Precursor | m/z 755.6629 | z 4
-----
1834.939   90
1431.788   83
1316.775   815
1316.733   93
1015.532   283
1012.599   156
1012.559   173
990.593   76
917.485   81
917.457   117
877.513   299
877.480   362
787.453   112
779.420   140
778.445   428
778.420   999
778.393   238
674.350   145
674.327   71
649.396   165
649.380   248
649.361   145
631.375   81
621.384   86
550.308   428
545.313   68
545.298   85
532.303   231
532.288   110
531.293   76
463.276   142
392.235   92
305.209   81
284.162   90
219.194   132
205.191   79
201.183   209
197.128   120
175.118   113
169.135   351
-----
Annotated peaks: 175.12 = y1 | 197.13 = int PV | 305.21 = tag ion | 392.24 = b1 | 463.28 = b2 | 532.30 = b3-18 | 545.30 = y4 | 550.31 = b3 | 621.38 = a4 | 631.38 = b4-18 | 649.38 = b4 | 674.35 = y5 | 778.42 = b5 | 779.42 = b5+i | 877.48 = b6 | 917.49 = y13(2+) | 990.59 = b7 | 1015.53 = y15(2+) | 1316.78 = y8 | 1431.79 = y9
Sequence: [+304.2054]-SASVEVIPVSAEDDPK[+304.2054]IEEQLR
Confidence: high
PTMs: an iTRAQ 8-plex tag on the N-terminus and an iTRAQ 8-plex tag on K16 | Formula: C117[13C]14H219N33[15N]2O45 | Neutral mass: 3018.622 Da | Residues whose order the peaks leave open: P8-V9, S10-D13, P15-I17, E19-L21

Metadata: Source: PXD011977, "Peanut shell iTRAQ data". In terms of species, the sample is from Arachis hypogaea. The sample: run type: fraction series; material: shell; extract: high-pH reversed-phase peptide fraction; itraq channels: mixed treatment conditions. Protease: trypsin. Run on TripleTOF 5600.